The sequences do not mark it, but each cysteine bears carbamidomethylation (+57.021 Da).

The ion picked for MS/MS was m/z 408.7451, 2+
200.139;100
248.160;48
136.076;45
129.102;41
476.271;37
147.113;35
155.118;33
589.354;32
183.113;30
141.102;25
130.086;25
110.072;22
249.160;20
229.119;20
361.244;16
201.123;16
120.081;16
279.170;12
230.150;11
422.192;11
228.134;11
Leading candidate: NIIDLTK
P(correct): 98%
Chemical formula: C36H65N9O12 | Calculated monoisotopic mass: 815.4753 Da | Error: +0.5 ppm | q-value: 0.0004 | Measured neutral mass: 815.476 Da
Assigned peaks: y1-18 = 129.102, y1-17 = 130.086, y1 = 147.113, a2 = 200.139, internal-ID-28 = 201.123, b2 = 228.134, internal-ID = 229.119, y2-18 = 230.150, y2 = 248.160, y3 = 361.244, y4 = 476.271, y5 = 589.354

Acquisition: The specimen is from Rattus norvegicus. The sample: method: nanoLC-MS/MS, data-dependent acquisition, label-free. Digestion: trypsin.